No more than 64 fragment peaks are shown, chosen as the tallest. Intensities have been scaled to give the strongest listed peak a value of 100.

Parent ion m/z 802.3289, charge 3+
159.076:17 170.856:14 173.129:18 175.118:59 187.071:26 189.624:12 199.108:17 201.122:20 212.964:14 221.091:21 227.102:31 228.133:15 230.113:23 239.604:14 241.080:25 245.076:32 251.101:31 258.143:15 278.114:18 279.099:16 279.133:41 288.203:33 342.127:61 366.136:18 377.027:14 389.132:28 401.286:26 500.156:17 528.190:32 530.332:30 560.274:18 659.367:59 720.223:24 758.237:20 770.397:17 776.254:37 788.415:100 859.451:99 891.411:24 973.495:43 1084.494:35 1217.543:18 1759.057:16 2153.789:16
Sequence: TGDDEEEPEDADENAEEELLR
Confidence in the match: 0.99
Mods: none | Molecular formula: C95H145N25O48 | Error: -1.0 ppm | Backbone bonds with an ion: 11 of 20 | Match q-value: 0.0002 | Source protein: Putative GTP-binding protein 6 (GTPBP6, O43824) | Organism: Homo sapiens | Measured neutral mass: 2403.965 Da | Stretches of unproven order: T1-G2, P8-E13
Fragment ions:
  159.076 b_2+
  175.118 y_1+
  187.071 internal-DA
  199.108 internal-EP-CO
  227.102 internal-EP
  245.076 internal-DE
  288.203 y_2+
  342.127 internal-PED
  389.132 b_4+
  401.286 y_3+
  500.156 b_5-H2O+
  528.190 internal-PEDAD
  530.332 y_4+
  659.367 y_5+
  758.237 b_7-H2O+
  770.397 y_6-H2O+
  776.254 b_7+
  788.415 y_6+
  859.451 y_7+
  973.495 y_8+

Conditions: Sample: Homo sapiens. The sample: material: cells; extract: streptavidin pull-down of biotinylated proteins. Proteins were digested with trypsin. Instrument for these spectra: Q Exactive HF. Multiply charged fragments may be listed at their singly charged m/z, since the data were charge-deconvoluted.